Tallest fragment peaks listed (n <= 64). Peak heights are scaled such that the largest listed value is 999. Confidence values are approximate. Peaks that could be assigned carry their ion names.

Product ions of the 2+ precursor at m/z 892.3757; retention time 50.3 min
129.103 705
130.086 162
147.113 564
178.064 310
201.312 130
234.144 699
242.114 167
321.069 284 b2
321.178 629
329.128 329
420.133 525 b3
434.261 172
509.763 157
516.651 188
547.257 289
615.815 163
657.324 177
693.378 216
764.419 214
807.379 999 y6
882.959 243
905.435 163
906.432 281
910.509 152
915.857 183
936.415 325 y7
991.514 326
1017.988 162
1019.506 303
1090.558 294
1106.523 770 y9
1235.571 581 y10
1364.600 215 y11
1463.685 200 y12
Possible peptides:
1. C[Carbamidomethyl]C[Carbamidomethyl]VEEGLEPVC[Carbamidomethyl]FER (90%)
Mods: carbamidomethylation on C1, carbamidomethylation on C2 and carbamidomethylation on C11
Calculated monoisotopic mass: 1782.7375 Da
Intensity explained: 35%
Bond coverage: 6 of 13
Taxon: Homo sapiens
Residues the ladder does not order: G6-L7, P9-R14

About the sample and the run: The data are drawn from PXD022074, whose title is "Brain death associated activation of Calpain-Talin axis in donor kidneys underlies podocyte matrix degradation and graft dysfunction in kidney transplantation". Derived from Homo sapiens. Proteolysis was carried out with trypsin. Which instrument? Q Exactive HF.